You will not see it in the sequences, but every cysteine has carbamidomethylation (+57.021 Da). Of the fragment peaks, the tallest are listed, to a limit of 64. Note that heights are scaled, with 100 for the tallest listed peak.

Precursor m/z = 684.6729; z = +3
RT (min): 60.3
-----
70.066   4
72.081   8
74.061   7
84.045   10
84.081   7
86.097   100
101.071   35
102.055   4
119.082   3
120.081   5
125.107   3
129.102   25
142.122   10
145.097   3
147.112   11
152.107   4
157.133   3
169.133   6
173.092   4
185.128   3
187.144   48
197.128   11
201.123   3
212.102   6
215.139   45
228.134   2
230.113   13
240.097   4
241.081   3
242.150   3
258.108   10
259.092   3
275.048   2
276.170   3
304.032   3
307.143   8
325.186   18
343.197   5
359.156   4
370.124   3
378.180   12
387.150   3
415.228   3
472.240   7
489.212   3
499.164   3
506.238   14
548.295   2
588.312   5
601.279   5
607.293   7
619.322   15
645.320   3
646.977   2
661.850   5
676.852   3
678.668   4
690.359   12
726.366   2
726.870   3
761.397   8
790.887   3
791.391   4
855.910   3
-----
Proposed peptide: LTQEEEFKQGTAALQACK
Reliability: 0.99
Alternative assignments: none found
Modifications: only the fixed ones
Source protein: NmrA-like domain-containing protein (CNAG_03974, J9VLM3)
Residues whose order the peaks leave open: K8-T11
Matched peaks: imm. L/I (86.097); a2 (187.144); b2 (215.139); imm. Q (101.071); y1-H2O (129.102); b3-H2O (325.186); y5 (619.322); y4 (506.238); internal-TQ (230.113); y3 (378.180); y6 (690.359); b2-H2O (197.128); y1 (147.112); internal-QE (258.108); imm. E-H2O (84.045); y7 (761.397); y2 (307.143); y1 2+ (74.061); imm. K-NH3 (84.081); b4 (472.240); internal-TQ-H2O (212.102); y12 2+ (661.850); imm. F (120.081); b5 (601.279); b3 (343.197); y11 2+ (588.312); internal-TA (173.092); internal-TQE (359.156); p-H2O 3+ (678.668); y14 2+ M+1 (791.391); internal-QE-H2O (240.097); imm. E (102.055); y14 2+ (790.887); internal-LQ (242.150); internal-EE (259.092); y13 2+ M+1 (726.870); internal-AL-CO (157.133); internal-EE-H2O (241.081); internal-FK (276.170); internal-QEE (387.150); internal-AL (185.128); internal-KQGT (415.228); y4-NH3 (489.212); internal-TA-CO (145.097); y17 3+ (646.977); y13 2+ (726.366)

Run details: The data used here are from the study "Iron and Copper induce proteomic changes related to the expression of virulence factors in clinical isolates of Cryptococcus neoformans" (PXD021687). The sample derives from Cryptococcus neoformans VNI. Sample details: strain: clinical isolate 2807 (VNI); material: cytoplasmic protein extract of yeast cells; medium: minimal medium. Proteins were cut into peptides with trypsin. The peptides were measured on Q Exactive HF.